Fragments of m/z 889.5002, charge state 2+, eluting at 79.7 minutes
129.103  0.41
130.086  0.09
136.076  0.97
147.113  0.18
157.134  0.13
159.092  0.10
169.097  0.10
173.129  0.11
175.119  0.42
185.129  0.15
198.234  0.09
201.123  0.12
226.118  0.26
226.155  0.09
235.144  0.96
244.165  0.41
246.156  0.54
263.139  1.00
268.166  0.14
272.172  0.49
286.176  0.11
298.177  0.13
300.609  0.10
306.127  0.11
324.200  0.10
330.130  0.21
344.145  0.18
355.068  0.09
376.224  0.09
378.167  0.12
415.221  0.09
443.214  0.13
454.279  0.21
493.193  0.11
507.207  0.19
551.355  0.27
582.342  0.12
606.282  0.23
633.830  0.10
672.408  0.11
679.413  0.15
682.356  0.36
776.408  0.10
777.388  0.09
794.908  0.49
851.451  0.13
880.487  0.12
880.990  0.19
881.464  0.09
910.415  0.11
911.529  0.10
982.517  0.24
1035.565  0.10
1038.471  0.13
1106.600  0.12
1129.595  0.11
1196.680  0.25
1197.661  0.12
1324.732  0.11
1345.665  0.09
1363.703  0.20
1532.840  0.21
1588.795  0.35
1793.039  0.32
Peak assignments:
- 175.119: y1+ +R
- 246.156: y2+ +A
- 672.408: y6+
- 1196.680: y11+
- 1324.732: y12+ +Q
- 298.177: b3+ +[Acetyl]-AAL
- 454.279: b4+ +R
- 582.342: b5+ +Q
- 1106.600: b10+
- 1532.840: b14+
- 880.487: precursor-H2O++
- 880.990: precursor-NH3++
Peptide: [Acetyl]-AALRQPQVAELLAEAR
Est. probability: 90%
Mods: acetylation on the N-terminus; Elemental formula: C77H132N24O24; Calculated mass: 1776.9846 Da; Precursor mass error: +0.7 ppm; Explained intensity: 18%; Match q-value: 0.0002; Species: Homo sapiens; Observed mass: 1776.986 Da
Probable co-eluting peptide: VYVDDIYVIPQPHFSTDQPPLPK [z=3] - y1+ 147.113, y2+ 244.165, b2+ 263.139, y5+ 551.355, y6+ 679.413, y10+ 1129.595, y12+ 1363.703

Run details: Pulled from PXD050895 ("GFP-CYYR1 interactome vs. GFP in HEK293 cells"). The sample was prepared from Homo sapiens. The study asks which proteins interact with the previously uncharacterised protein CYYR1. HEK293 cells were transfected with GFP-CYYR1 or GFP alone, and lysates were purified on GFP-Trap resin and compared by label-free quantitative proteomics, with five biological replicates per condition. Conditions of this sample: strain: HEK293; material: cell lysate; extract: GFP-Trap affinity pull-down. For digestion, trypsin was used. The fragmentation method was HCD, and the measurements were made on Q Exactive HF-X.